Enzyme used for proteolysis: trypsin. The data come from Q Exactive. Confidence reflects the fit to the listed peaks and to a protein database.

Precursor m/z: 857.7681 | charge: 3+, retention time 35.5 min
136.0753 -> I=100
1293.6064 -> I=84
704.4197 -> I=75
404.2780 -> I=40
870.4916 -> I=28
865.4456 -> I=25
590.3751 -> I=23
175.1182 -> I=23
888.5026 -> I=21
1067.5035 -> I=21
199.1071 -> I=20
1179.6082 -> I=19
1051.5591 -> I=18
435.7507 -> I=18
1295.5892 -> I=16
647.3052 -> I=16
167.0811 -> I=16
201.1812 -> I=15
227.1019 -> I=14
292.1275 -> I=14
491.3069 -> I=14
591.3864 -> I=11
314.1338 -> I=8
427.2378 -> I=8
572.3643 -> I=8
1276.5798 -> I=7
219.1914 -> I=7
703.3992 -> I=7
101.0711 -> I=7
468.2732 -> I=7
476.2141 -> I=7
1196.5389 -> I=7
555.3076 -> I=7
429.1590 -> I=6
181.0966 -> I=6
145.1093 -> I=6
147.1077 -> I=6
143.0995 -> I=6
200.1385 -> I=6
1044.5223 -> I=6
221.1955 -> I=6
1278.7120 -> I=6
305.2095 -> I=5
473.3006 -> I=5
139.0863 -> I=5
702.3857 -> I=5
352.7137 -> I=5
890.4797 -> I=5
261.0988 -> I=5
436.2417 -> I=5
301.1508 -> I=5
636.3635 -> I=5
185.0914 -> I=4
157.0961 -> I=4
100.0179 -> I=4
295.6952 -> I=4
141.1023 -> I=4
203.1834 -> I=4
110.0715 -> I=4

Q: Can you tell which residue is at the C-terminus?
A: Arginine, i.e. R.

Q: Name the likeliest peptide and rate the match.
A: [iTRAQ8plex]-VSVNPSYQVPESDYSNNIVR (confident)

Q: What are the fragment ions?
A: 101.07 = imm(Q), 136.08 = imm(Y), 157.10 = internal PS-CO, 167.08 = internal PS-H2O, 175.12 = y1, 185.09 = internal PS, 199.11 = internal PE-CO, 227.10 = internal PE, 292.13 = internal YQ, 301.15 = internal SVN, 305.21 = intact tag, 314.13 = internal PES, 404.28 = b1, 429.16 = internal PESD, 473.30 = b2-H2O, 476.21 = internal PSYQ, 491.31 = b2, 572.36 = b3-H2O, 590.38 = b3, 647.31 = y11 2+, 702.39 = y6, 704.42 = b4, 865.45 = y7, 870.49 = b6-H2O, 888.50 = b6, 1051.56 = b7, 1067.50 = y9, 1179.61 = b8, 1196.54 = y10, 1276.58 = y11-NH3, 1278.71 = b9, 1293.61 = y11

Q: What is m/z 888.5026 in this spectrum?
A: m/z 888.5026, ion b6, the first 6 residues (VSVNPS), charge 1+.

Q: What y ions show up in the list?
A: y1, y6, y7, y9, y10 and y11.

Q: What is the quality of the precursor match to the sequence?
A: By calculation the m/z is 857.7713, which means an error of -3.7 ppm.

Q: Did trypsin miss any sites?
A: Zero.